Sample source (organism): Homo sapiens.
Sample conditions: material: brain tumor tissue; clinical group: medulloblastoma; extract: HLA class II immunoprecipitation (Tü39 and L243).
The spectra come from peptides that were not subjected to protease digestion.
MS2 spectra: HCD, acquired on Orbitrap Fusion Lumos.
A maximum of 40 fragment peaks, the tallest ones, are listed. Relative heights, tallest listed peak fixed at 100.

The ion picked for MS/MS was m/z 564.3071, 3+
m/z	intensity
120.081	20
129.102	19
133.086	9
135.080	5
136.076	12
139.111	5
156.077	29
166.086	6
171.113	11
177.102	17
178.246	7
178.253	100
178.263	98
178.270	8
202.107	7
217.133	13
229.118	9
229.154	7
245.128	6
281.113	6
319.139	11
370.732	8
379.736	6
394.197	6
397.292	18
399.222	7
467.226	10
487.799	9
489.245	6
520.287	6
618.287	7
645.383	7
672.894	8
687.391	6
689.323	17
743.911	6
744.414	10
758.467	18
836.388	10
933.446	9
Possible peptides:
  GFGVRKLPFAEGLYH: 0.99
Modified residues: none | Chemical formula: C81H119N21O19 | Error: +0.2 ppm | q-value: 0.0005 | From protein: Neuroendocrine convertase 2 (PCSK2, P16519) | Order not fixed by the main ion series: G1-F2, G3-K6, G12-L13
Annotation:
120.081	20	imm F
129.102	19	unassigned
133.086	9	unassigned
135.080	5	unassigned
136.076	12	imm Y
139.111	5	unassigned
156.077	29	y1
166.086	6	unassigned
171.113	11	unassigned
177.102	17	a2
178.246	7	unassigned
178.253	100	unassigned
178.263	98	unassigned
178.270	8	unassigned
202.107	7	unassigned
217.133	13	unassigned
229.118	9	unassigned
229.154	7	unassigned
245.128	6	y4²⁺
281.113	6	unassigned
319.139	11	y2
370.732	8	b7-H2O²⁺
379.736	6	b7²⁺
394.197	6	unassigned
397.292	18	unassigned
399.222	7	unassigned
467.226	10	y8²⁺
487.799	9	unassigned
489.245	6	y4
520.287	6	unassigned
618.287	7	y5
645.383	7	b6
672.894	8	unassigned
687.391	6	unassigned
689.323	17	y6
743.911	6	y13²⁺
744.414	10	y13²⁺ 13C
758.467	18	b7
836.388	10	y7
933.446	9	y8